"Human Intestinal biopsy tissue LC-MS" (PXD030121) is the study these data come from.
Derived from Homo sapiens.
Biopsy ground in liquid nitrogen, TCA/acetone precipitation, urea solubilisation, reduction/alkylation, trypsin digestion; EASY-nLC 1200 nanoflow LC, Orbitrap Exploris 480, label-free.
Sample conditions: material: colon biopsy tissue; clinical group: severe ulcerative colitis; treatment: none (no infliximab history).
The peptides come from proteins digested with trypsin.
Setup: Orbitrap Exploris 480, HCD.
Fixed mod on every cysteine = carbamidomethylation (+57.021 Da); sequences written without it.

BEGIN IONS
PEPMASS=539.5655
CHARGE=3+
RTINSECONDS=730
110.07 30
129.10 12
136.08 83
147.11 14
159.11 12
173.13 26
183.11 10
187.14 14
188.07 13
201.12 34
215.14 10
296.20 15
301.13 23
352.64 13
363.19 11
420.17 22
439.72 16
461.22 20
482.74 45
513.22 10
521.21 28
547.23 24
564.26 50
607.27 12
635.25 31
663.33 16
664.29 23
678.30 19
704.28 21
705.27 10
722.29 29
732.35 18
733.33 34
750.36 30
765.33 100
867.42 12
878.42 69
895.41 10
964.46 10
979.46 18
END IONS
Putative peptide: HYGYNSYS[-18.0106]VSNSEK
Conf.: 80%
Other contenders: HYGYNS[-18.0106]YSVSNSEK (prob. 5%); anything else (prob. 15%)
The doubt is over which residue is modified.
Protein: Cathepsin B (CTSB, P07858) | Observed mass: 1615.675 Da
Labelled peaks (top candidate):
H immonium 110.07
y1-H2O 129.10
Y immonium 136.08
y1 147.11
b2 301.13
b6-H2O 2+ 352.64
b4 521.21
y5-NH3 547.23
y5 564.26
b5 635.25
y6 663.33
b6-H2O 704.28
b6 722.29
y7 732.35
y8 895.41